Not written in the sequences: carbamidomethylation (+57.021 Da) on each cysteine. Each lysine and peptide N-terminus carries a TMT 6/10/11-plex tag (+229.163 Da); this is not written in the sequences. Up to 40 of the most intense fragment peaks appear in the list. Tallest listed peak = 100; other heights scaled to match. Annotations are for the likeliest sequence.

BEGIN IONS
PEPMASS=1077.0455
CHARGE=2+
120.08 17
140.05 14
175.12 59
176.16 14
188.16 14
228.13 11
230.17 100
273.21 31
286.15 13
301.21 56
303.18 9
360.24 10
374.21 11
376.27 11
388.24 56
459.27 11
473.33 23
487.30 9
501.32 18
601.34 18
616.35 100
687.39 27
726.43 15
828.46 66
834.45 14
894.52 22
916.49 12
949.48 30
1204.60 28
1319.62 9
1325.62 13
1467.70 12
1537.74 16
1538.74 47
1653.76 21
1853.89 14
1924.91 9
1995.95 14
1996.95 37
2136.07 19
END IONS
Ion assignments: 120.08 = F immonium, 175.12 = y1, 228.13 = internal-NI, 230.17 = intact tag, 273.21 = a1, 286.15 = y2-NH3, 301.21 = b1, 303.18 = y2, 360.24 = a2, 374.21 = y3, 388.24 = b2, 473.33 = a3, 487.30 = y4, 501.32 = b3, 601.34 = y5, 616.35 = b4, 687.39 = b5, 828.46 = y7, 834.45 = b6, 949.48 = b7, 1204.60 = y10, 1319.62 = y11, 1325.62 = b10, 1537.74 = y13
Likeliest peptide: ASIDAFDNFDNINLAQR [99%]
Monoisotopic mass: 2152.0752 Da
Precursor mass error: +0.6 ppm
Explained intensity: 72%
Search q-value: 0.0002
Order not shown by the fragments: N8-D10, N11-I12

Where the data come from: The sample analysed here came from Nematostella vectensis. Sample details: material: decellularized mesoglea (extracellular matrix). Protease used: trypsin. The instrument in this experiment was Q Exactive.